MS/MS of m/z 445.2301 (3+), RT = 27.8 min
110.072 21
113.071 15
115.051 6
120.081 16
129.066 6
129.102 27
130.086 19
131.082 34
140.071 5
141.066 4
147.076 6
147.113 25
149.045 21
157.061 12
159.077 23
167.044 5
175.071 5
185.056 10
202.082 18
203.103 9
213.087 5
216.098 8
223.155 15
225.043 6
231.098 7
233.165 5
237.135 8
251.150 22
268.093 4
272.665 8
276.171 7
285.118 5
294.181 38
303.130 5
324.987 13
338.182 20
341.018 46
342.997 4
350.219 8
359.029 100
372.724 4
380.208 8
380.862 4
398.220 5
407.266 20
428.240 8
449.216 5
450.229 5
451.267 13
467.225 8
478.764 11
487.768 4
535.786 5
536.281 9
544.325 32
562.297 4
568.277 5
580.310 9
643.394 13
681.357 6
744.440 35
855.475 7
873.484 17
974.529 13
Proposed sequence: ASSNTETVHIFK
Assignment confidence: near certain
Next best: nothing close
Modifications: none; Molecular formula: C58H92N16O20; Mass error: +0.8 ppm; Matched intensity: 67%; Measured neutral mass: 1332.668 Da
Annotation: y1 = 147.113; y2 = 294.181; y3 = 407.266; y4 = 544.325; y4++ = 272.665; y5 = 643.394; y6 = 744.440; y6++ = 372.724; y7 = 873.484; y8 = 974.529; y8++ = 487.768; b2 = 159.077; y1-H2O = 129.102; y1-NH3 = 130.086; y2-H2O = 276.171; y7-H2O = 855.475; y7-H2O++ = 428.240; y8-H2O++ = 478.764; y9-H2O++ = 535.786; y9-NH3++ = 536.281; b2-H2O = 141.066; a2 = 131.082; internal SS-CO = 147.076; internal SS-H2O = 157.061; internal SS = 175.071; internal SN = 202.082; internal TE-CO = 203.103; internal TE-H2O = 213.087; internal NT = 216.098; internal HI-CO = 223.155; internal TE = 231.098; internal VH = 237.135; internal HI = 251.150; internal SNT-H2O = 285.118; internal SNT = 303.130; internal TVH = 338.182; internal VHI = 350.219; internal HIF = 398.220; internal TVHI = 451.267; internal ETVH = 467.225; immonium H = 110.072; immonium F = 120.081

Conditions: Sample from Homo sapiens. Fragmentation by HCD.